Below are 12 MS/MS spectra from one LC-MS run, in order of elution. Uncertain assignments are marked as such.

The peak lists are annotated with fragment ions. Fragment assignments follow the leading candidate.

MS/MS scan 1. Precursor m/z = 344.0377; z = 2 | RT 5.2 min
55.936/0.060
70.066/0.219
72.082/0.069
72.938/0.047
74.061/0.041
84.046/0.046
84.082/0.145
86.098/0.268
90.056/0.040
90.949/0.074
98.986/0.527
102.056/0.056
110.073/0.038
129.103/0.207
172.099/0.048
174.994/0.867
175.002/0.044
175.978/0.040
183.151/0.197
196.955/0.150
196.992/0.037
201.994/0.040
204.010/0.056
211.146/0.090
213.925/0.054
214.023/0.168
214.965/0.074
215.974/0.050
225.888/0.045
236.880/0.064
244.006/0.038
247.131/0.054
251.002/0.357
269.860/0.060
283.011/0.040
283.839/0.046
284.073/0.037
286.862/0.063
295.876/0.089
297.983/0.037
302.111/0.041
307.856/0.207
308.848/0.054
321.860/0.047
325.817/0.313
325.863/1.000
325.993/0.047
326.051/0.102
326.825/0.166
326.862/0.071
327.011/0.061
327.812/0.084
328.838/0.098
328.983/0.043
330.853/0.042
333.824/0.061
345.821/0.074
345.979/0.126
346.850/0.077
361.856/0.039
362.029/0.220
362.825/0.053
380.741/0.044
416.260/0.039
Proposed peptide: unknown

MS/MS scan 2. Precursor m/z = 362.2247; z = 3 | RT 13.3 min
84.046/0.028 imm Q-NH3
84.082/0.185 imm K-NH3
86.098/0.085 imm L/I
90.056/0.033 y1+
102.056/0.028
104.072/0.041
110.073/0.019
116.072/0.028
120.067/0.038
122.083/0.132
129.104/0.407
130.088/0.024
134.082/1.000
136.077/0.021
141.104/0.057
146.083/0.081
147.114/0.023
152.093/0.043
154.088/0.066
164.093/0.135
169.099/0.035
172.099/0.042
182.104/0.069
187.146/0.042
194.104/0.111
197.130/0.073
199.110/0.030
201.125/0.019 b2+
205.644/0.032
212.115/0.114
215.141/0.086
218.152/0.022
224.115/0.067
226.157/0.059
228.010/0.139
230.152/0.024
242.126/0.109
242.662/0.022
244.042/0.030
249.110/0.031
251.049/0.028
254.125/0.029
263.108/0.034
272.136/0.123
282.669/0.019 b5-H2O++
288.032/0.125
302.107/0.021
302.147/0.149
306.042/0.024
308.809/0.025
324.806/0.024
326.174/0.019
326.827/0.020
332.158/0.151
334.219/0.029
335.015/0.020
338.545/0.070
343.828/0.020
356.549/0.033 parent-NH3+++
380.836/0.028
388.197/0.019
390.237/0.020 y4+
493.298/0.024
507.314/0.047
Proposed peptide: SIRQPLKATA
Reliability: 55%
Lower-ranked matches: TLLRPGTAQK (10%); something unlisted (35%)
More than one peptide fits the precursor and some of the fragments.

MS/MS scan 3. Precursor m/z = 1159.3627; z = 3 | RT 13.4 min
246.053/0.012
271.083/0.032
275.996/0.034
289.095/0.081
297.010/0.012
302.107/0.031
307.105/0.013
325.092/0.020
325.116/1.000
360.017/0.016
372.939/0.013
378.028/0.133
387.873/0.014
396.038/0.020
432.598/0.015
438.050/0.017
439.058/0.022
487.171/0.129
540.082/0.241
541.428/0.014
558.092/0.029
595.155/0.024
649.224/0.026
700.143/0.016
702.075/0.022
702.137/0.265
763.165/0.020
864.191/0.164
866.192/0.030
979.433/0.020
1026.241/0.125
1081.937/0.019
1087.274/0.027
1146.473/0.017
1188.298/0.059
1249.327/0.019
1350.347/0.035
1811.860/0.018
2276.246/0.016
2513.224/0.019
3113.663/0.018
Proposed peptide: unassigned

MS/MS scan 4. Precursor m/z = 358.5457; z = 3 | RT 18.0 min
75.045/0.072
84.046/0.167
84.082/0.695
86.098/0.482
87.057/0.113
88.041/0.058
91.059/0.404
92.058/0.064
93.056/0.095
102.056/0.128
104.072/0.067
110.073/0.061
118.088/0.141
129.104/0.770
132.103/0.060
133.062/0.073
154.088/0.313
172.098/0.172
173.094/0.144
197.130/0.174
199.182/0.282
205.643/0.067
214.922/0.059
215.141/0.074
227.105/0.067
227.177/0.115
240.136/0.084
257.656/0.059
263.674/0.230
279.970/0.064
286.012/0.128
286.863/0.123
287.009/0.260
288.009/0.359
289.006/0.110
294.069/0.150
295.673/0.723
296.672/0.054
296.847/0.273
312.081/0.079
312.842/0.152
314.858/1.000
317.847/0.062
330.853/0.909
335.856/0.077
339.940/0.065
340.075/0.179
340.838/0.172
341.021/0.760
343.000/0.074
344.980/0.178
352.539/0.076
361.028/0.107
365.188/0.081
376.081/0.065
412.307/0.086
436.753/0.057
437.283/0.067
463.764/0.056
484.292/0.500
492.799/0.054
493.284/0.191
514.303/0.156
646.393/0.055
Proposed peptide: unknown

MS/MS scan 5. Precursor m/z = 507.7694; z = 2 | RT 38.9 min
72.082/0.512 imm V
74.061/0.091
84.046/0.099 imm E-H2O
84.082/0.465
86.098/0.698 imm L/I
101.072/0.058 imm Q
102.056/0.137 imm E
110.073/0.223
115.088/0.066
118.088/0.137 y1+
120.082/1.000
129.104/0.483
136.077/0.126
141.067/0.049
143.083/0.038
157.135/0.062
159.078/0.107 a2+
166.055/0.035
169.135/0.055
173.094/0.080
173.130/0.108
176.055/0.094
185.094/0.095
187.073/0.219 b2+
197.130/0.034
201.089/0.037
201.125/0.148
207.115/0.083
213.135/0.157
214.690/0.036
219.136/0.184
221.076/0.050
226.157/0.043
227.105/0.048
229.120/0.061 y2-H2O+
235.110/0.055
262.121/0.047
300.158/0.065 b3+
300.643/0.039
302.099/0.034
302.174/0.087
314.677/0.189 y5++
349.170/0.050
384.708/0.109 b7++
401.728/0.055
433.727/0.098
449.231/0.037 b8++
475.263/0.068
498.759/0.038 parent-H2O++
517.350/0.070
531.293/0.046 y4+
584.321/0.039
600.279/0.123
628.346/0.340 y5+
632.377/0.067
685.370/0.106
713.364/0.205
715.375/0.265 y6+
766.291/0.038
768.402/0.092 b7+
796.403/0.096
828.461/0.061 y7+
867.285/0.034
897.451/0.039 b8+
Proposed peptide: GEISPQREV
Reliability: 95%

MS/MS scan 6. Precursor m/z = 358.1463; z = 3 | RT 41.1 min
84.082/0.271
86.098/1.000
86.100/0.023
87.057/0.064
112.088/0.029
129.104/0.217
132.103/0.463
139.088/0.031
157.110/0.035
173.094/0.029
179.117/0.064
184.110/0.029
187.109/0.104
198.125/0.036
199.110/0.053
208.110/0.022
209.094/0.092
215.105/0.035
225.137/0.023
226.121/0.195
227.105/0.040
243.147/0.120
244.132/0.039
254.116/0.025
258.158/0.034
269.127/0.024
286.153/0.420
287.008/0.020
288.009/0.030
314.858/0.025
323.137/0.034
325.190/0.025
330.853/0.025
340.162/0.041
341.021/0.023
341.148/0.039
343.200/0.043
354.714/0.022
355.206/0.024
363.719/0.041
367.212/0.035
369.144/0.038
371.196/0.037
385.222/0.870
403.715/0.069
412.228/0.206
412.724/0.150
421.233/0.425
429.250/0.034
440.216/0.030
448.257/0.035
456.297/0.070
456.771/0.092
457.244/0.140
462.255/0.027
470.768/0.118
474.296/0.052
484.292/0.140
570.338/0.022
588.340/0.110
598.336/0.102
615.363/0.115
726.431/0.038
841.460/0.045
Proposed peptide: none found

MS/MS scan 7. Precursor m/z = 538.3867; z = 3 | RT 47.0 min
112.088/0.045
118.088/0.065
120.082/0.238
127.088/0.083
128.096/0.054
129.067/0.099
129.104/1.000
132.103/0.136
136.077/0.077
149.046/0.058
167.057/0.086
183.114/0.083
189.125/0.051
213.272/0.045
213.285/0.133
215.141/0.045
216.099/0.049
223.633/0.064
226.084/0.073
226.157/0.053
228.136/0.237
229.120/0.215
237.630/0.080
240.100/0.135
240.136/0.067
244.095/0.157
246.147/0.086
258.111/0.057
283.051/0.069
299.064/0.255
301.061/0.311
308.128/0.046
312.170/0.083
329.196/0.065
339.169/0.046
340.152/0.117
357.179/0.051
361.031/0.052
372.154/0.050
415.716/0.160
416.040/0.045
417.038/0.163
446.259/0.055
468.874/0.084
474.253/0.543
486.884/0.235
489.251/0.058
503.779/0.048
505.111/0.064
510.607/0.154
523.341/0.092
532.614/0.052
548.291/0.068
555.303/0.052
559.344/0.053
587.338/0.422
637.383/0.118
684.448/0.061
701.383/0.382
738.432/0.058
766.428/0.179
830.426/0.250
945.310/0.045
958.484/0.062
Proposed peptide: no confident match

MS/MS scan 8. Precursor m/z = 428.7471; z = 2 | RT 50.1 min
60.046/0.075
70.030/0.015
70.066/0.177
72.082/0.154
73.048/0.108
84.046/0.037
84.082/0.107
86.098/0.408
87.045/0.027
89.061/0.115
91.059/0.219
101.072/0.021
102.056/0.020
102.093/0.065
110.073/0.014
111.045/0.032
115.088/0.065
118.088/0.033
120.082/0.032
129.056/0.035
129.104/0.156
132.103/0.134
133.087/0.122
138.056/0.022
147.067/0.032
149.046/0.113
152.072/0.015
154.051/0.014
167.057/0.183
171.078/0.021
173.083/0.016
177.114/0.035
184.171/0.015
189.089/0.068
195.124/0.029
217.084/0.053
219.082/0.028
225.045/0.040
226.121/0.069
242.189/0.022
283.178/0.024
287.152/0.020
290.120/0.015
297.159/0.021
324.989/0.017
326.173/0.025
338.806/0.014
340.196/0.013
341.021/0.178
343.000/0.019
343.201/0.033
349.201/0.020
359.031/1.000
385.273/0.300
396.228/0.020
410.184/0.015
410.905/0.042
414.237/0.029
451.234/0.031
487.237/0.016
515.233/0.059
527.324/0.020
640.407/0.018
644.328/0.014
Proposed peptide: no confident match

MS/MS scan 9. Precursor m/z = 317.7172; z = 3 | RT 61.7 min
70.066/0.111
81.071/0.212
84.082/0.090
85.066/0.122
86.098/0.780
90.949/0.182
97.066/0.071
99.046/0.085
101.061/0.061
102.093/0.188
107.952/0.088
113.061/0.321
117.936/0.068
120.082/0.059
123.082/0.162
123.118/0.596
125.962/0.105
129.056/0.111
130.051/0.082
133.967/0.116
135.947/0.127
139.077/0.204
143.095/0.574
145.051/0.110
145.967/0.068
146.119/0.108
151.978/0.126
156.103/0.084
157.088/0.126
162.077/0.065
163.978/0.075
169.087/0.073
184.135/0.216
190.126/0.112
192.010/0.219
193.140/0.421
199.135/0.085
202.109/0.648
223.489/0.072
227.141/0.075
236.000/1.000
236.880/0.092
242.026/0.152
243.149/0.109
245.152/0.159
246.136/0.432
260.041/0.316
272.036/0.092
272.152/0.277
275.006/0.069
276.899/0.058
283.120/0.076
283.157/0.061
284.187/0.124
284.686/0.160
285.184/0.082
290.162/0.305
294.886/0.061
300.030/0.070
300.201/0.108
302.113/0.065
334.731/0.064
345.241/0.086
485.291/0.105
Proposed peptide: no reliable match

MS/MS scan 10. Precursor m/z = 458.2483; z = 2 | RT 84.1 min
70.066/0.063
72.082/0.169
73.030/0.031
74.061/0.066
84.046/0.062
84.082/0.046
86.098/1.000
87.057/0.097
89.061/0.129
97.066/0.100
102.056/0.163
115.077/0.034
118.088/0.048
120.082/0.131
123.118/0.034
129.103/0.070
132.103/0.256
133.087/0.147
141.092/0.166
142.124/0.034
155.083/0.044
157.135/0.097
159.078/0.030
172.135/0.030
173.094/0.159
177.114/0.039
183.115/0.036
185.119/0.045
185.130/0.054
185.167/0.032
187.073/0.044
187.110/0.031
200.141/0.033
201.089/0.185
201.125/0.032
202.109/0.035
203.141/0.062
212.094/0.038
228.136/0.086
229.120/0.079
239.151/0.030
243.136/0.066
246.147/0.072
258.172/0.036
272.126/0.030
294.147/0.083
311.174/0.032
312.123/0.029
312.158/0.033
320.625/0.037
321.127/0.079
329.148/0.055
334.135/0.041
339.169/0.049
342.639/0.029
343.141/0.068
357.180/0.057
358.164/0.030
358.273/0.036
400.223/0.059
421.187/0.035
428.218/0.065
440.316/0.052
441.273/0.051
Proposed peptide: no peptide assigned

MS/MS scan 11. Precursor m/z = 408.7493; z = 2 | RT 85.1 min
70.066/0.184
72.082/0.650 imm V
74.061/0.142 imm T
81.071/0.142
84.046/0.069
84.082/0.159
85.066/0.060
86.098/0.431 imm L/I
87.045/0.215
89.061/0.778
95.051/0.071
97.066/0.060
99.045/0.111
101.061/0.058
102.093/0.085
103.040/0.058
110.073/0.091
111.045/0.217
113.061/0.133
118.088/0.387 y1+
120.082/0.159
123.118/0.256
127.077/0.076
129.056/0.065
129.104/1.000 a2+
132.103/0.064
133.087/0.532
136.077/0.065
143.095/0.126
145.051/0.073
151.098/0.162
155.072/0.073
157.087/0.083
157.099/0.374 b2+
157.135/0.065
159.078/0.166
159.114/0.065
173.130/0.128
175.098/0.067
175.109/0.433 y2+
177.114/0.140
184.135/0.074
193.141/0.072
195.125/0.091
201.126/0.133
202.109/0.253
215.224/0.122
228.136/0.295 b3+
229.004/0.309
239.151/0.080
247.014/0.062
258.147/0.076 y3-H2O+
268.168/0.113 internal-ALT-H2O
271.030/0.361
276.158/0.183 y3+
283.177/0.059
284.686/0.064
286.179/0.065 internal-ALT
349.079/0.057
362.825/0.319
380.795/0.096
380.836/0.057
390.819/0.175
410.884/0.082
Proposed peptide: GVALTVTGV
Reliability: 75%
Lower-ranked matches: something unlisted (25%)

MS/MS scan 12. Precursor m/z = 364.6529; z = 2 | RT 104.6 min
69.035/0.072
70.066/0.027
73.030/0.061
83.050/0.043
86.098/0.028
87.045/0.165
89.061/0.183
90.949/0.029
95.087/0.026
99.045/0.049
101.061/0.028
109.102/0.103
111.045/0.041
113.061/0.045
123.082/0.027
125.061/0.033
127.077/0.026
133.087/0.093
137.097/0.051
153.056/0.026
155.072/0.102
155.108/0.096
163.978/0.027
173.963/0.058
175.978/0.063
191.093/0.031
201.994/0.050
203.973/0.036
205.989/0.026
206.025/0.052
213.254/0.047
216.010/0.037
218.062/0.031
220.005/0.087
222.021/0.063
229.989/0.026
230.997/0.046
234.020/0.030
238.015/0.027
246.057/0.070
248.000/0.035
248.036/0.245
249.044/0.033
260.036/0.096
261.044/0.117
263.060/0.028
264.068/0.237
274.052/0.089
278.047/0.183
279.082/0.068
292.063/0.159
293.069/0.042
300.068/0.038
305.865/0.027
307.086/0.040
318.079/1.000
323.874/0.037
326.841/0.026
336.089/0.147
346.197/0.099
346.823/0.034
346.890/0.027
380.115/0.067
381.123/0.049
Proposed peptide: no confident match

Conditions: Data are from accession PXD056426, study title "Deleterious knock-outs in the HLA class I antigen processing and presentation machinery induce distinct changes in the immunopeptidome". The sample is from Homo sapiens. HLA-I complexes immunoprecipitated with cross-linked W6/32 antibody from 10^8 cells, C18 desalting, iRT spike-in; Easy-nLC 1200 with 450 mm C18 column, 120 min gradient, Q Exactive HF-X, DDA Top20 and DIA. The sample: strain: HAP1; material: cultured cells; extract: HLA class I immunopeptides (W6/32 immunoprecipitation). Protease digestion: not performed. Frag. method: HCD.